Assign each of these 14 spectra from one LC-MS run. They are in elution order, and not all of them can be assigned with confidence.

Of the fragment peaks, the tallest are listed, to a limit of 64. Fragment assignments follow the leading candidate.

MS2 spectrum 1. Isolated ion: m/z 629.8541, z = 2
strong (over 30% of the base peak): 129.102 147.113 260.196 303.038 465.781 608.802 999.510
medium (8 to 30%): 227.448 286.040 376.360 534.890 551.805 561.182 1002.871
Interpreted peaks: 147.113 (y1+ +K) | 260.196 (y2+ +I) | 465.781 (y8++) | 551.805 (y10++ +GD) | 999.510 (b10+) | 129.102 (a2+)
Putative peptide: GVGDKKDVAEIK (85%)
PTMs: none | Molecular formula: C54H95N15O19 | Precursor error: +0.6 ppm | Order not fixed by the main ion series: G1-V2, G3-D4, K5-E10

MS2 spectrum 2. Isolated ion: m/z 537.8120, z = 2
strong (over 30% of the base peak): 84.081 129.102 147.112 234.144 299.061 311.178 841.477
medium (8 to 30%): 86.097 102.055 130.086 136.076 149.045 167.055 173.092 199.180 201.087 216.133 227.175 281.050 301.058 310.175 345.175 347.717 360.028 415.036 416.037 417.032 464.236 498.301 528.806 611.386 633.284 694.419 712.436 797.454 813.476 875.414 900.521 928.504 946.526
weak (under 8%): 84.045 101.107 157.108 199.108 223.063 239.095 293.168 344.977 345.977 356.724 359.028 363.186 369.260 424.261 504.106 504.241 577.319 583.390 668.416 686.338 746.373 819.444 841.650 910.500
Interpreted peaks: 147.112 (y1+ +K) | 234.144 (y2+ +S) | 363.186 (y3+ +E) | 464.236 (y4+ +T) | 577.319 (y5+ +I) | 819.444 (y7+ +IE) | 369.260 (b3+ +RVI) | 498.301 (b4+ +E) | 611.386 (b5+ +I) | 712.436 (b6+ +T) | 356.724 (b6++) | 841.477 (b7+ +E) | 928.504 (b8+ +S) | 129.102 (y1-H2O+) | 130.086 (y1-NH3+) | 216.133 (y2-H2O+) | 345.175 (y3-H2O+) | 694.419 (b6-H2O+) | 347.717 (b6-H2O++) | 910.500 (b8-H2O+) | 583.390 (a5+) | 813.476 (a7+) | 528.806 (p-H2O++) | 84.045 (immonium E-H2O) | 84.081 (immonium K-NH3) | 86.097 (immonium L/I) | 101.107 (immonium K) | 102.055 (immonium E)
Putative peptide: RVIEITESK (99%)
PTMs: none | Molecular formula: C46H83N13O16 | Precursor error: +1.3 ppm | Source protein: 1-pyrroline-5-carboxylate dehydrogenase (rocA, A0ABM5M4L2) | Residues: 339-347 | Order not fixed by the main ion series: R1-V2

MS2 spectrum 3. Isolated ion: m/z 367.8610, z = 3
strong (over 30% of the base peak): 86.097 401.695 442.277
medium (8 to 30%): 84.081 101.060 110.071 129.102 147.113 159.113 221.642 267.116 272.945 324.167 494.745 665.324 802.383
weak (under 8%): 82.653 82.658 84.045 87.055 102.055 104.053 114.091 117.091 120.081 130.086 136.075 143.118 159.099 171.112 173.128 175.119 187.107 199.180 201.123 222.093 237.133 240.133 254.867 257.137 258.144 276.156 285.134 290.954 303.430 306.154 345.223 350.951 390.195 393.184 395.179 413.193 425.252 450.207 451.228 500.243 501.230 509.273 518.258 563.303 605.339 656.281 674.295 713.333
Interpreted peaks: 147.113 (y1+ +K) | 276.156 (y2+ +E) | 390.195 (y3+ +N) | 518.258 (y4+ +Q) | 665.324 (y5+ +F) | 802.383 (y6+ +H) | 401.695 (y6++) | 451.228 (y7++ +V) | 494.745 (y8++ +S) | 201.123 (b2+ +IS) | 129.102 (y1-H2O+) | 130.086 (y1-NH3+) | 258.144 (y2-H2O+) | 500.243 (y4-H2O+) | 501.230 (y4-NH3+) | 393.184 (y6-NH3++) | 173.128 (a2+) | 159.113 (internal SV-CO) | 187.107 (internal SV) | 237.133 (internal VH) | 257.137 (internal HF-CO) | 285.134 (internal HF) | 306.154 (internal SVH-H2O) | 324.167 (internal SVH) | 413.193 (internal HFQ) | 84.045 (immonium E-H2O) | 84.081 (immonium K-NH3) | 86.097 (immonium L/I) | 87.055 (immonium N) | 102.055 (immonium E) | 110.071 (immonium H) | 120.081 (immonium F)
Putative peptide: ISVHFQNEK (99%)
PTMs: none | Molecular formula: C49H76N14O15 | Precursor error: -0.3 ppm | Source protein: Ribonuclease 3 (rnc, A0ABM5LW77) | Residues: 27-35 | Order not fixed by the main ion series: none

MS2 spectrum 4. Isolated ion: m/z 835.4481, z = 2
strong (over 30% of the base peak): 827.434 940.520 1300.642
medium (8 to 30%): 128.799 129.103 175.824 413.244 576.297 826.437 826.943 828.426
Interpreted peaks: 827.434 (y8+) | 1300.642 (y13+) | 940.520 (b9+) | 826.437 (p-H2O++) | 826.943 (p-NH3++)
Putative peptide: KLQGSTDIPLNAAGER (60%)

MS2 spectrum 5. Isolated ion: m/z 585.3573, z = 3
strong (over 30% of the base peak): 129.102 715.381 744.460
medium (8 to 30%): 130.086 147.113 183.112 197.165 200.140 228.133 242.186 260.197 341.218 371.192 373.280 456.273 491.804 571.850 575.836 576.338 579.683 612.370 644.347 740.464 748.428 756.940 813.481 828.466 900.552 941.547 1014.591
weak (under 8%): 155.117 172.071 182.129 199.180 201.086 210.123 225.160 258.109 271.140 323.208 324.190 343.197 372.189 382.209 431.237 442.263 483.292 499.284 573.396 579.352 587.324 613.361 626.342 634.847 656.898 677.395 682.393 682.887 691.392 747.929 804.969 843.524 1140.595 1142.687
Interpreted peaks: 147.113 (y1+ +K) | 260.197 (y2+ +I) | 373.280 (y3+ +L) | 573.396 (y5+ +SI) | 744.460 (y7+ +GN) | 843.524 (y8+ +V) | 900.552 (y9+ +G) | 1014.591 (y10+ +N) | 1142.687 (y11+ +K) | 571.850 (y11++) | 656.898 (y13++ +GI) | 756.940 (y15++ +AE) | 813.481 (y16++ +L) | 242.186 (b2+ +KL) | 442.263 (b4+ +AE) | 499.284 (b5+ +G) | 612.370 (b6+ +I) | 740.464 (b7+ +K) | 456.273 (b9++ +NG) | 634.847 (b13++) | 691.392 (b14++ +I) | 747.929 (b15++ +L) | 129.102 (y1-H2O+) | 130.086 (y1-NH3+) | 748.428 (y15-NH3++) | 804.969 (y16-NH3++) | 225.160 (b2-NH3+) | 626.342 (b13-NH3++) | 682.393 (b14-H2O++) | 579.352 (p-H2O+++) | 579.683 (p-NH3+++) | 172.071 (internal NG) | 201.086 (internal AE) | 258.109 (internal AEG) | 271.140 (internal NGV) | 371.192 (internal LAEG) | 372.189 (internal GNSI)
Putative peptide: KLAEGIKNGVGNSILIK (99%)
PTMs: none | Molecular formula: C78H140N22O23 | Precursor error: +2.2 ppm | Source protein: Enolase (eno, A0ABN3ZFQ3) | Residues: 323-339 | Order not fixed by the main ion series: A3-E4, G11-N12

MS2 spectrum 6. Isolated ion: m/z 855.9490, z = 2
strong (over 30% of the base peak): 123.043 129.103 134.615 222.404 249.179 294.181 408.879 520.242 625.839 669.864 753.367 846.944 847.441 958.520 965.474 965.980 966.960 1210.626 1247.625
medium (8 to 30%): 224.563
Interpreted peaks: 294.181 (y2+ +FK) | 753.367 (y7+) | 1210.626 (y12+) | 669.864 (y13++ +K) | 958.520 (b9+) | 129.103 (y1-H2O+) | 846.944 (p-H2O++) | 847.441 (p-NH3++)
Putative peptide: EKDKGSSLISGTDVFK (90%)
PTMs: none | Molecular formula: C74H123N19O27 | Precursor error: -0.1 ppm | Source protein: Alanine--tRNA ligase (alaS, A0ABN3ZBS1) | Residues: 379-394 | Order not fixed by the main ion series: E1-D3, G5-I9, S10-V14, F15-K16

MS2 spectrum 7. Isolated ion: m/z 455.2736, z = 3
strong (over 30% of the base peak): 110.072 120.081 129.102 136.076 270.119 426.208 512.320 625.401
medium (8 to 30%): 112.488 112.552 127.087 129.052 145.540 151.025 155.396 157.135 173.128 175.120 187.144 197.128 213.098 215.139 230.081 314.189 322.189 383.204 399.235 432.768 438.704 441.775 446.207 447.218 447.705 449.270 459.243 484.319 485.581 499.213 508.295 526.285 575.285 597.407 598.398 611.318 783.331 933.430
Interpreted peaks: 213.098 (y2+ +HG) | 270.119 (y3+ +G) | 383.204 (y4+ +I) | 611.318 (y6+ +EV) | 399.235 (b3+ +RIE) | 512.320 (b4+ +L) | 625.401 (b5+ +L) | 441.775 (b7++ +KE) | 127.087 (b2-NH3++) | 432.768 (b7-H2O++) | 597.407 (a5+) | 449.270 (p-H2O+++) | 110.072 (immonium H)
Putative peptide: RIELLKEVIGHG (99%)
PTMs: none | Molecular formula: C61H106N18O17 | Precursor error: +0.5 ppm | Source protein: YqfN (BATR1942_10900, A0ABN3ZFR3) | Residues: 234-245 | Order not fixed by the main ion series: R1-E3, H11-G12

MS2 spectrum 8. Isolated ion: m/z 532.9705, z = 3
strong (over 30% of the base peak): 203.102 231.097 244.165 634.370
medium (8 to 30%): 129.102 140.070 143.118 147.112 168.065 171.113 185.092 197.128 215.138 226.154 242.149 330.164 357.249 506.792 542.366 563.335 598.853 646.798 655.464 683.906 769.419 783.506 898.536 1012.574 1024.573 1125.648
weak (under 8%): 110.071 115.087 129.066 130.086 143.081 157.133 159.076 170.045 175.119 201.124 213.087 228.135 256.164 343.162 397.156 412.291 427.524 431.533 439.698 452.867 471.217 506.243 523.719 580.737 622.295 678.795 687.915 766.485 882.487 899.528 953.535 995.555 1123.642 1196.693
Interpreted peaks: 147.112 (y1+ +K) | 244.165 (y2+ +P) | 357.249 (y3+ +L) | 542.366 (y5+ +GK) | 783.506 (y7+ +QI) | 898.536 (y8+ +D) | 1012.574 (y9+ +N) | 506.792 (y9++) | 1125.648 (y10+ +L) | 563.335 (y10++) | 1196.693 (y11+ +A) | 598.853 (y11++) | 634.370 (y12++ +A) | 683.906 (y13++ +V) | 231.097 (b2+ +TE) | 330.164 (b3+ +V) | 129.102 (y1-H2O+) | 130.086 (y1-NH3+) | 226.154 (y2-H2O+) | 766.485 (y7-NH3+) | 995.555 (y9-NH3+) | 213.087 (b2-H2O+) | 203.102 (a2+) | 115.087 (internal AA-CO) | 143.081 (internal AA) | 143.118 (internal VA-CO) | 171.113 (internal VA) | 228.135 (internal LN) | 242.149 (internal QI) | 256.164 (internal AAL) | 343.162 (internal LND) | 412.291 (internal IGKL) | 471.217 (internal LNDQ)
Putative peptide: TEVAALNDQIGKLPK (99%)
PTMs: none | Molecular formula: C70H121N19O23 | Precursor error: +0.9 ppm | Source protein: Bifunctional cytochrome P450/NADPH--P450 reductase (BATR1942_01195, A0ABN3Z921) | Residues: 522-536 | Order not fixed by the main ion series: T1-E2, Q9-I10, G11-K12

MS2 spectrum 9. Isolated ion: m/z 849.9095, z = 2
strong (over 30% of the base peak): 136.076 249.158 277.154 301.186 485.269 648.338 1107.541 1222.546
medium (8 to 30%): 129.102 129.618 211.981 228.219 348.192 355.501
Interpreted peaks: 301.186 (y3+ +PGK) | 485.269 (y5+ +PS) | 648.338 (y6+ +Y) | 1107.541 (y10+) | 277.154 (b2+ +IY) | 348.192 (b3+ +A) | 129.102 (y1-H2O+) | 249.158 (a2+) | 136.076 (immonium Y)
Putative peptide: IYAEDPNTFYPSPGK (90%)
PTMs: none | Molecular formula: C79H111N17O25 | Precursor error: +6.3 ppm | Source protein: biotin carboxylase (BATR1942_07175, A0ABM5LXE7) | Residues: 340-354 | Order not fixed by the main ion series: I1-Y2, E4-D5, P6-F9, P11-S12, P13-K15

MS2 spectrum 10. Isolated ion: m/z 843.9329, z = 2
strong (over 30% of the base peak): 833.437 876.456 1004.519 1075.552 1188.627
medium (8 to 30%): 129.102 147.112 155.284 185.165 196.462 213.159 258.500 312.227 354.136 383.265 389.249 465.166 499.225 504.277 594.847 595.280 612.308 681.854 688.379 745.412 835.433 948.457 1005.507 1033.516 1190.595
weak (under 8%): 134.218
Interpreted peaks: 389.249 (y3+ +TLR) | 504.277 (y4+ +D) | 745.412 (y6+ +QL) | 876.456 (y7+ +M) | 1004.519 (y8+ +Q) | 1075.552 (y9+ +A) | 1188.627 (y10+ +L) | 499.225 (b6+) | 612.308 (b7+ +L) | 354.136 (b5-NH3+) | 595.280 (b7-NH3+)
Putative peptide: AAGGNQLAQMQLDTLR (90%)
PTMs: none | Molecular formula: C69H119N23O24S | Precursor error: -0.4 ppm | Source protein: Toxic anion resistance protein (BATR1942_20120, A0ABN3ZFU6) | Residues: 191-206 | Order not fixed by the main ion series: A1-Q6, Q11-L12, T14-R16
Likely co-fragmented peptide: VIVAINKDPEAEIFK, charge 2, m/z 843.48; its peaks: 147.112 (y1+) | 213.159 (b2+) | 312.227 (b3+) | 383.265 (b4+) | 833.437 (y7+) | 948.457 (y8+) | 1190.595 (y10+)

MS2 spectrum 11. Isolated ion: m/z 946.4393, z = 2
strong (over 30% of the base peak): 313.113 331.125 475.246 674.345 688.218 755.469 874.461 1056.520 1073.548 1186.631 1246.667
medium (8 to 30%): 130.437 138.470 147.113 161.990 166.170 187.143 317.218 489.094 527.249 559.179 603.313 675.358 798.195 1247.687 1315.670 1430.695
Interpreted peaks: 147.113 (y1+ +K) | 475.246 (y4+ +AQE) | 603.313 (y5+ +Q) | 674.345 (y6+ +A) | 874.461 (y8+ +SI) | 1073.548 (y10+ +QA) | 1186.631 (y11+ +I) | 1315.670 (y12+ +E) | 1430.695 (y13+ +D) | 331.125 (b3+ +ENS) | 1056.520 (y10-NH3+) | 313.113 (b3-H2O+) | 559.179 (b5-H2O+) | 688.218 (b6-H2O+)
Putative peptide: ENSMDEIQASIAQAQEK (99%)
PTMs: none | Molecular formula: C76H126N22O32S | Precursor error: +0.6 ppm | Source protein: DinB family protein (BATR1942_08440, A0ABN3Z988) | Residues: 100-116 | Order not fixed by the main ion series: E1-S3, Q8-A9, S10-I11, A14-E16

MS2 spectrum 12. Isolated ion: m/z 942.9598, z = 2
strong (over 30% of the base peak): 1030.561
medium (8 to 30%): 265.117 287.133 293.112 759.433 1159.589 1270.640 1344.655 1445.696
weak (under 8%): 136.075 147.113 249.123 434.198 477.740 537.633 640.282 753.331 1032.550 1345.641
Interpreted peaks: 147.113 (y1+ +K) | 759.433 (y7+) | 1030.561 (y10+ +PSS) | 1159.589 (y11+ +E) | 1344.655 (y13+ +GQ) | 1445.696 (y14+ +T) | 293.112 (b2+ +EY) | 1270.640 (y12-NH3+) | 265.117 (a2+) | 249.123 (internal FT) | 287.133 (internal TGQ) | 434.198 (internal FTGQ) | 136.075 (immonium Y)
Putative peptide: EYFTGQEPSSPSMALLK (90%)
PTMs: none | Molecular formula: C84H129N19O28S | Precursor error: +4.0 ppm | Source protein: YphP (BATR1942_08780, A0ABM5LXP6) | Residues: 95-111 | Order not fixed by the main ion series: E1-Y2, G5-Q6, P8-S10, P11-L16

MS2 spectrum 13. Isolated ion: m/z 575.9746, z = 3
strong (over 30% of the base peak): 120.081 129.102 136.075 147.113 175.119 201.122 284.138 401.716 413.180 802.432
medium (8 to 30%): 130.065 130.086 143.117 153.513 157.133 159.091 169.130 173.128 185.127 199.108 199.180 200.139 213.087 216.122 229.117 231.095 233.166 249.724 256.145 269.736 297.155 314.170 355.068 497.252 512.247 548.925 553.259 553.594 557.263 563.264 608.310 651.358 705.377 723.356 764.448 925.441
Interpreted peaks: 147.113 (y1+ +K) | 705.377 (y6+) | 802.432 (y7+ +P) | 401.716 (y7++) | 185.127 (b2+ +LA) | 314.170 (b3+ +E) | 129.102 (y1-H2O+) | 130.086 (y1-NH3+) | 157.133 (a2+) | 413.180 (internal PWE) | 512.247 (internal EVPW) | 159.091 (immonium W)
Putative peptide: LAEVPWEVPTETINK (90%)
PTMs: none | Molecular formula: C79H124N18O25 | Precursor error: +2.0 ppm | Source protein: acetyl-CoA C-acetyltransferase (BATR1942_10390, A0ABM5LYN8) | Residues: 72-86 | Order not fixed by the main ion series: L1-A2, V4-V8, T10-N14

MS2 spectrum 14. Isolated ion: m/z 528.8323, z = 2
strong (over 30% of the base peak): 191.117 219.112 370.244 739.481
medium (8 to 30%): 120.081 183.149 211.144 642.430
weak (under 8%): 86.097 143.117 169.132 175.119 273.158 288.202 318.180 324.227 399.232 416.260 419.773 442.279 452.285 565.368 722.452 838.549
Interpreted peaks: 175.119 (y1+ +R) | 288.202 (y2+ +L) | 416.260 (y3+ +Q) | 642.430 (y5+ +LI) | 739.481 (y6+ +P) | 370.244 (y6++) | 838.549 (y7+ +V) | 219.112 (b2+ +AF) | 318.180 (b3+ +V) | 399.232 (y3-NH3+) | 722.452 (y6-NH3+) | 191.117 (a2+) | 183.149 (internal PL-CO) | 211.144 (internal PL) | 324.227 (internal PLI) | 452.285 (internal PLIQ) | 565.368 (internal PLIQL) | 86.097 (immonium L/I) | 120.081 (immonium F)
Putative peptide: AFVPLIQLR (99%)
PTMs: none | Molecular formula: C51H85N13O11 | Precursor error: +0.8 ppm | Source protein: Spore cortex lytic enzyme (BATR1942_00375, A0ABN3Z4V8) | Residues: 65-73 | Order not fixed by the main ion series: A1-F2

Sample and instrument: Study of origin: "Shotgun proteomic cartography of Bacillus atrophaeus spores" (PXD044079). Sample organism: Bacillus atrophaeus ATCC 9372. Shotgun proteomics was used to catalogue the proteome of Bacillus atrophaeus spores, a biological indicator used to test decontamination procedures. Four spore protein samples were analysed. Sample details: strain: ATCC 9372; material: spores; extract: SDS-PAGE single band, trypsin digest. The peptides result from digestion with trypsin. The measurements were made on Q Exactive HF.